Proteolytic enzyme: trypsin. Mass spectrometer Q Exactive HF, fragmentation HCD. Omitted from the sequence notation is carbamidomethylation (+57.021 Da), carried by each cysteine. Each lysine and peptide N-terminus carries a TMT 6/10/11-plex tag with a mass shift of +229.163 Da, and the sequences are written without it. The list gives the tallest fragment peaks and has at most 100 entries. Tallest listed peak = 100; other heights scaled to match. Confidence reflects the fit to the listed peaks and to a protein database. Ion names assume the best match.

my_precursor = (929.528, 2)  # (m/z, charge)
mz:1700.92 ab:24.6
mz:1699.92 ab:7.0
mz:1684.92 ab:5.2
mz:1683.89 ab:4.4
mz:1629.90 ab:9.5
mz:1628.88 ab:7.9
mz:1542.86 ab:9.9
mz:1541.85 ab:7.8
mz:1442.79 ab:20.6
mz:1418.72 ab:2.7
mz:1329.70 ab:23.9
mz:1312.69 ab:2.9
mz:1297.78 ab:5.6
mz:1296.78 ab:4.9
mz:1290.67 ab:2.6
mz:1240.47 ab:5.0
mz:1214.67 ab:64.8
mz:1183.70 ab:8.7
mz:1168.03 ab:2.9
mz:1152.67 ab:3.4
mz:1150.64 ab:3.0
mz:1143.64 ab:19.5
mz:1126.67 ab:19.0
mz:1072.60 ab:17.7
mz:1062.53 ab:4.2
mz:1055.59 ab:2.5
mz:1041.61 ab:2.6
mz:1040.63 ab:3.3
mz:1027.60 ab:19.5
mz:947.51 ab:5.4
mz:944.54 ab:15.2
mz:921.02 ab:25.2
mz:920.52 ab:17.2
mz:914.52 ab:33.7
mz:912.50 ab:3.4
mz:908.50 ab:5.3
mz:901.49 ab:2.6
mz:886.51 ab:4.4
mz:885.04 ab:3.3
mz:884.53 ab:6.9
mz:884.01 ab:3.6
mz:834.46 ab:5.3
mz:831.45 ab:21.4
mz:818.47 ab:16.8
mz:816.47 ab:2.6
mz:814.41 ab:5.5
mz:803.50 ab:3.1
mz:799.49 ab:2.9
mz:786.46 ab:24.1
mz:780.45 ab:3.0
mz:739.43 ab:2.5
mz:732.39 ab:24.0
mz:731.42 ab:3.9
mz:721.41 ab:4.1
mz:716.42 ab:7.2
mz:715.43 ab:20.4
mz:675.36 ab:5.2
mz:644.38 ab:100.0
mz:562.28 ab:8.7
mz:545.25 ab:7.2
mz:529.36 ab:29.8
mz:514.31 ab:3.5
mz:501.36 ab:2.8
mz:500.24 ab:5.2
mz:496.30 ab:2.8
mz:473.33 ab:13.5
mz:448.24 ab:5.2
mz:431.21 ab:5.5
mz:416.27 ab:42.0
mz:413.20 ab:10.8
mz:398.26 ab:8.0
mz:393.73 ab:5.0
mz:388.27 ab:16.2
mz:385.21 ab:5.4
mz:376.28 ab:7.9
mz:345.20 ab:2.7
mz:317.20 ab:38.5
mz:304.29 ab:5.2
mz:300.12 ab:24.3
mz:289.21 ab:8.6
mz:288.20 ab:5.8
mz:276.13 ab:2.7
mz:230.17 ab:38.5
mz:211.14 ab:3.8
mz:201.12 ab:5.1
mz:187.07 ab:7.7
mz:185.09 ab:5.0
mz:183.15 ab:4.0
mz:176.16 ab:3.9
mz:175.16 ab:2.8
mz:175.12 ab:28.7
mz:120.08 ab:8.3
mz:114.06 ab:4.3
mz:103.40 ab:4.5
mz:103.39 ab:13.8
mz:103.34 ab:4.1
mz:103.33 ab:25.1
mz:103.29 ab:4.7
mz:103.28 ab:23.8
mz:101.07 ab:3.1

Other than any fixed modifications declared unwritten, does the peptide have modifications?
None to report.

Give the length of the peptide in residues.
Residues: 15.

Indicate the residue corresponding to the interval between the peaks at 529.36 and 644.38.
It works out to 115.02, which fits aspartate (D) (residue mass 115.03).

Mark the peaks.
175.12 y1, 288.20 y2, 448.24 y3, 562.28 y4, 675.36 y5, 732.39 y6, 831.45 y7, 944.54 y8, 1072.60 y9, 1143.64 y10, 1214.67 y11, 1329.70 y12, 1442.79 y13, 1541.85 y14, 317.20 b1, 416.27 b2, 529.36 b3, 644.38 b4, 715.43 b5, 786.46 b6, 914.52 b7, 1027.60 b8, 1126.67 b9, 1183.70 b10, 1296.78 b11, 431.21 y3-NH3, 545.25 y4-NH3, 1312.69 y12-NH3, 398.26 b2-H2O, 289.21 a1, 388.27 a2, 501.36 a3, 920.52 precursor-H2O++, 921.02 precursor-NH3++, 187.07 internal DA, 101.07 imm(Q), 230.17 whole tag, 1297.78 b11 iso1, 1542.86 y14 iso1

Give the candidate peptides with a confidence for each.
SVLDAAQIVGLNCLR (99%)

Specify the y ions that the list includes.
y1, y2, y3, y4, y5, y6, y7, y8, y9, y10, y11, y12, y13 and y14.

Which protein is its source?
Heat shock protein 105 kDa (Hsph1, Q66HA8), residues 155 to 169.